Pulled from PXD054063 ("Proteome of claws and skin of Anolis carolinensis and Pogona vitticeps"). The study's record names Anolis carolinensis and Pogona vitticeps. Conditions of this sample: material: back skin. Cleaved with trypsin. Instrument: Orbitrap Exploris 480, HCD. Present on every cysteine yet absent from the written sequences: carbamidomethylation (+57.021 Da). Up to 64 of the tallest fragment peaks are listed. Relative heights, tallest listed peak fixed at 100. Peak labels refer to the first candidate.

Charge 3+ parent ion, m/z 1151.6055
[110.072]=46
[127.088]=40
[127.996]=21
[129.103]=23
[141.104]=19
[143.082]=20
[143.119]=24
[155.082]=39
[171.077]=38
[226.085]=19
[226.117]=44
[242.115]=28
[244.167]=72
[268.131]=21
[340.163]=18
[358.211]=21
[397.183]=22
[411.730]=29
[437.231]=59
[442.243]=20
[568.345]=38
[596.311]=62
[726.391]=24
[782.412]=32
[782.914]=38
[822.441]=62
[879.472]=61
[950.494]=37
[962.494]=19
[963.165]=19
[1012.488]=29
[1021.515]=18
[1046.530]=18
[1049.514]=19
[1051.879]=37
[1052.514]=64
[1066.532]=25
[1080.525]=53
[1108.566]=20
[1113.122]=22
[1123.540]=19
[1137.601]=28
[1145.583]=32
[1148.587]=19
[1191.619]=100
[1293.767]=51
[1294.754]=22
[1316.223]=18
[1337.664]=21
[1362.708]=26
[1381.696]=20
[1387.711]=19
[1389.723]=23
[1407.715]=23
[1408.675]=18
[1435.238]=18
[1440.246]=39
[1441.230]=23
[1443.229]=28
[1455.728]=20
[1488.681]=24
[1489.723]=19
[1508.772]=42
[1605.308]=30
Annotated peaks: 110.072 imm(H), 129.103 y1-18, 244.167 y2, 358.211 y3, 437.231 b3, 568.345 y5, 1051.879 y27^3, 1080.525 b17^2, 1113.122 y20^2, 1145.583 parent-18^3, 1389.723 y24^2, 1407.715 b23^2, 1440.246 y25^2, 1443.229 b24^2, 1508.772 y26^2, 1605.308 b27^2
Top hit: IWHHTFYNELRVAPEEHPTLLTEAPLNPK [90%]
PTMs: none; Calculated monoisotopic mass: 3451.7677 Da; Explained intensity: 29%; Cleavages seen: 10 of 28; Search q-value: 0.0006; Stretches of unproven order: I1-W2, F6-E9, L10-H17, P18-E23, P25-L26, P28-K29